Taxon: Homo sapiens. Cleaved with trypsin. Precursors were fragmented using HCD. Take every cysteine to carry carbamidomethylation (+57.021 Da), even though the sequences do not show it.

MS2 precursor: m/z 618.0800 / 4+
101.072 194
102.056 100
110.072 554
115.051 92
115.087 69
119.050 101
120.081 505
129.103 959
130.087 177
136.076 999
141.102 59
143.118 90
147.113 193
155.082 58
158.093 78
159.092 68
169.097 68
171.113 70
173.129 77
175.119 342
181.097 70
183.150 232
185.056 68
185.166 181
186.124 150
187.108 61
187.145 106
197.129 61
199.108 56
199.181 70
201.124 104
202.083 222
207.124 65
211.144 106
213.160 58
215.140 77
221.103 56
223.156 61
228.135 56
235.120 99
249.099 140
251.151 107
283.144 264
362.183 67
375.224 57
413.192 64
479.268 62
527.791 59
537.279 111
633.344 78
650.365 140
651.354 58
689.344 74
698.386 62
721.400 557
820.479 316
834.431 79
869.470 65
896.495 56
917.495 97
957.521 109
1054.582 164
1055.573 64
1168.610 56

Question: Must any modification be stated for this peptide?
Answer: No, none.

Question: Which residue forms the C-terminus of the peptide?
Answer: Arginine, written R.

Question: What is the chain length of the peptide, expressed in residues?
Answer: It has 21 residues.

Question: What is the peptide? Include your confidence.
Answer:
1. YFQHLLGKQADNPHVALYQAR (90%)

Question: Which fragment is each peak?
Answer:
| m/z | ion |
|---|---|
| 136.076 | Y immonium |
| 721.400 | y(6) |
| 110.072 | H immonium |
| 120.081 | F immonium |
| 175.119 | y(1) |
| 820.479 | y(7) |
| 283.144 | a(2) |
| 101.072 | Q immonium |
| 1054.582 | y(9) |
| 186.124 | GK internal |
| 650.365 | y(5) |
| 537.279 | y(4) |
| 957.521 | y(8) |
| 251.151 | HL internal |
| 235.120 | PH internal |
| 143.118 | LG-CO internal |
| 834.431 | y(15)++ |
| 633.344 | y(5)-NH3 |
| 158.093 | y(1)-NH3 |
| 689.344 | b(5) |
| 171.113 | LG internal |
| 207.124 | PH-CO internal |
| 413.192 | FQH internal |
| 479.268 | y(8)++ |
| 223.156 | HL-CO internal |
| 527.791 | y(9)++ |
| 1168.610 | y(10) |

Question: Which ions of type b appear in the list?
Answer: b5.

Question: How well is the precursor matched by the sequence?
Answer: theoretical_mz=618.0751; error=+7.9 ppm.